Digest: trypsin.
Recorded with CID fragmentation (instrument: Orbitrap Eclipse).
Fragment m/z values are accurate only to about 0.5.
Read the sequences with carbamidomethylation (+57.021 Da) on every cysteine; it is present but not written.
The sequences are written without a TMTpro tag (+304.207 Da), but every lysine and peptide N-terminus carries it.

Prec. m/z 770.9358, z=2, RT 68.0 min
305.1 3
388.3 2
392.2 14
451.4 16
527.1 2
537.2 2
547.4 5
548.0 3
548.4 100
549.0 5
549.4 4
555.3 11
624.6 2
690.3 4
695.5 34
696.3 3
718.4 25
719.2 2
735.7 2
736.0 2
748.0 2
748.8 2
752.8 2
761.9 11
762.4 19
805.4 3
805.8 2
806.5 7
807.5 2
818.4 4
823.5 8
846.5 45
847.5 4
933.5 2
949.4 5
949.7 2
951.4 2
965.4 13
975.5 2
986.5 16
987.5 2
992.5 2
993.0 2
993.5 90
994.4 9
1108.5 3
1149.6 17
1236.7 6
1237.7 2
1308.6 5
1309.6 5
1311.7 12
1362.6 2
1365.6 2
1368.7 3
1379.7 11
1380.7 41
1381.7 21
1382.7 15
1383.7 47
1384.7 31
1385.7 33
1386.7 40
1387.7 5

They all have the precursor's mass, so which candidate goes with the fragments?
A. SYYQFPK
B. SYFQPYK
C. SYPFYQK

A, which is SYYQFPK.

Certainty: 99%
Annotation:
- 392.2: b1
- 451.4: y1
- 537.2: b2-18
- 548.4: y2
- 555.3: b2
- 690.3: a3
- 695.5: y3
- 696.3: y3 M+1
- 718.4: b3
- 719.2: b3 M+1
- 761.9: p-18^2
- 806.5: y4-17
- 807.5: y4-17 M+1
- 818.4: a4
- 823.5: y4
- 846.5: b4
- 847.5: b4 M+1
- 965.4: a5
- 975.5: b5-18
- 986.5: y5
- 987.5: y5 M+1
- 993.5: b5
- 994.4: b5 M+1
- 1149.6: y6